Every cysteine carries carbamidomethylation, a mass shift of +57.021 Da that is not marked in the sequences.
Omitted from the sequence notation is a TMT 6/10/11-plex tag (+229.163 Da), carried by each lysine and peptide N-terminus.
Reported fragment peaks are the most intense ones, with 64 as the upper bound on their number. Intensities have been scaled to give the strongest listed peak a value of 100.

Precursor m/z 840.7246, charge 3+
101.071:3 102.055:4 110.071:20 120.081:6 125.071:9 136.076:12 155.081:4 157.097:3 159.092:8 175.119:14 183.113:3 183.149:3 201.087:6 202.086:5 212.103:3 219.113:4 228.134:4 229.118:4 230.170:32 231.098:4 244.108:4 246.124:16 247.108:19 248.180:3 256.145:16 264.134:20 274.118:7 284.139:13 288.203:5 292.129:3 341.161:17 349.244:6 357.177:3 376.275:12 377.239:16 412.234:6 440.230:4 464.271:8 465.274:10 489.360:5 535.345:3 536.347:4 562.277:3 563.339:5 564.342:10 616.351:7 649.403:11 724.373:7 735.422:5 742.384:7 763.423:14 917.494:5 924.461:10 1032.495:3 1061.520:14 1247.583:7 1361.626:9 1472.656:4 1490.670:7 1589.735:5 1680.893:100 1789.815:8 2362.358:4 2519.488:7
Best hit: DLTGFPGPLNDQDNEDCINR with an M+1 precursor
Confidence: 25%
Lower-ranked matches: DLTGFPGPLN(+0.98)DQDNEDCINR - 15%; DLTGFPGPLNDQDN(+0.98)EDCINR - 15%
Measured neutral mass: 2519.152 Da (M+1 peak)
Peak labels for the leading candidate: {"y1+": 175.119, "y4+": 562.277, "b4+": 616.351, "b5+": 763.423, "b7+": 917.494, "a5+": 735.422, "Q immonium": 101.071, "E immonium": 102.055, "F immonium": 120.081, "cleaved tag": 230.170}

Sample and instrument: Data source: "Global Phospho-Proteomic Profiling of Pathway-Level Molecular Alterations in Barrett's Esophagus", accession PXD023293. The sample was taken from Homo sapiens. Experimental condition: material: esophageal biopsy; multiplexed: Barrett's esophagus, paired adjacent normal and non-Barrett's control biopsies. The enzyme used for digestion was trypsin. For these measurements the instrument was Q Exactive HF-X. Fragment peaks have been charge-reduced to 1+ wherever their charge could be determined.